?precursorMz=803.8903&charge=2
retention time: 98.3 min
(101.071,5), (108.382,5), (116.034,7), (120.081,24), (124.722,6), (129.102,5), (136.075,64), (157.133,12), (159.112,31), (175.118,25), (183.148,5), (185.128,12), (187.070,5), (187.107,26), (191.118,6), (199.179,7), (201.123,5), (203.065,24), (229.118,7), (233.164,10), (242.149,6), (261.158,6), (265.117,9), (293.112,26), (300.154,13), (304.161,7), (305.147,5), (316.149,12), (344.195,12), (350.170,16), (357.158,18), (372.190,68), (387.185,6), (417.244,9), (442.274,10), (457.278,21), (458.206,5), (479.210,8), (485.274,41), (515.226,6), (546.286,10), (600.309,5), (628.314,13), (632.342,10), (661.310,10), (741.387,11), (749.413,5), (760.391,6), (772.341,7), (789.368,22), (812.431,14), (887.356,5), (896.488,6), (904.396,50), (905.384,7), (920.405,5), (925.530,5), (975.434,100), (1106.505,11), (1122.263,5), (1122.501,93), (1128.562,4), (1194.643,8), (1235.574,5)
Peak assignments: 175.118 y1 +R, 304.161 y2 +E, 417.244 y3 +L, 546.286 y4 +E, 661.310 y5 +D, 789.368 y6 +Q, 904.396 y7 +D, 975.434 y8 +A, 1122.501 y9 +F, 1235.574 y10 +L, 372.190 b3 +[Gln->pyro-Glu]-QFL, 485.274 b4 +L, 632.342 b5 +F, 772.341 y6-NH3, 479.210 y8-H2O++, 344.195 a3, 457.278 a4, 187.070 internal AD, 233.164 internal FL-CO, 261.158 internal FL, 101.071 Imm-Q, 120.081 Imm-F
Leading candidate: [Gln->pyro-Glu]-QFLLFADQDELER (0.99)
Chemical formula: C73H107N17O24; Monoisotopic mass: 1605.7675 Da; Mass error: -0.9 ppm; Share of listed intensity explained: 54%; Backbone bonds with an ion: 10 of 12; Precursor neutral mass: 1605.766 Da

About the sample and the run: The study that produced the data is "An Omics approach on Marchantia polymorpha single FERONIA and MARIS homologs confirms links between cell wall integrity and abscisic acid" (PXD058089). Sample from Marchantia polymorpha. Experimental condition: run type: fraction series; material: thallus with rhizoids; pooled conditions: Tak-1, Tak-2, Mpfer-1, Mpmri-1; extract: strong cation exchange fractionation; fraction: SCX fraction 8. Proteins were proteolysed with trypsin. Setup: Q Exactive Plus, HCD.